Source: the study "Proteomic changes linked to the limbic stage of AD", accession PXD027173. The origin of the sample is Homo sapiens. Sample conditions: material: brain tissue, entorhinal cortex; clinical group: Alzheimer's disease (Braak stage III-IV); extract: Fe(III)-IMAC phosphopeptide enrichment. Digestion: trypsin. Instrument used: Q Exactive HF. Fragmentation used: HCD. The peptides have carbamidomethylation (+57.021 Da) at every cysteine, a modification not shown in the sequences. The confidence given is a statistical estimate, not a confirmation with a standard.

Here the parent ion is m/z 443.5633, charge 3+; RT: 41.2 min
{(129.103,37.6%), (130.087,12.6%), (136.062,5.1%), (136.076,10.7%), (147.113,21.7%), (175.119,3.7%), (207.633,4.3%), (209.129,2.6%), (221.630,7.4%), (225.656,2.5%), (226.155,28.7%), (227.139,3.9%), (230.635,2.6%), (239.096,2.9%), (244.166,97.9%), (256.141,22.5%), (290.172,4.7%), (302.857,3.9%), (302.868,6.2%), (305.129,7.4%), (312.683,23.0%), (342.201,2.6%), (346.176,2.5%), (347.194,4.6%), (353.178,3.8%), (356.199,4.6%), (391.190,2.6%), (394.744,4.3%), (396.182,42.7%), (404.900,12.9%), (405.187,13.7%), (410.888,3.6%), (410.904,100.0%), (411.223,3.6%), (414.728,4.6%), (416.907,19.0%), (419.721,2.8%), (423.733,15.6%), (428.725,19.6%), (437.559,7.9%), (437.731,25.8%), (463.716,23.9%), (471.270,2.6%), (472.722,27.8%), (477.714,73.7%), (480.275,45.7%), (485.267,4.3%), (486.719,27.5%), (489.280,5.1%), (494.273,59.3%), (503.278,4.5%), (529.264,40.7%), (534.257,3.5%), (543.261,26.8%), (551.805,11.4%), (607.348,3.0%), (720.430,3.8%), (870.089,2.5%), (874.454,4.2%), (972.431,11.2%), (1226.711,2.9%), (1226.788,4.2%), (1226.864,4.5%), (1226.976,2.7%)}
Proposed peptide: RRES[Phospho]LSYIPK, near certain, 99%
Modified residues: phosphorylation on S4 | Molecular formula: C55H94N17O19P | Monoisotopic mass: 1327.6650 Da | Bond coverage: 7 of 9 | Organism: Homo sapiens | Neutral mass: 1327.668 Da | Order taken from the database: R1-E3
Fragment ions: y1-H2O 129.10; y1-NH3 130.09; Imm-Y 136.08; y1 147.11; b3(2+) 221.63; y2-H2O 226.16; y2-NH3 227.14; y2 244.17; b4-H3PO4(2+) 256.14; b4(2+) 305.13; b5-H3PO4(2+) 312.68; b6-H3PO4(2+) 356.20; b6-H2O(2+) 396.18; b6(2+) 405.19; prec-H3PO4(3+) 410.90; prec-H2O(3+) 437.56; b7-H3PO4(2+) 437.73; b7-H2O(2+) 477.71; b7(2+) 486.72; b8-H3PO4(2+) 494.27; b8-H2O(2+) 534.26; b8(2+) 543.26; y5 607.35; y6 720.43; b7-H3PO4 874.45; b7 972.43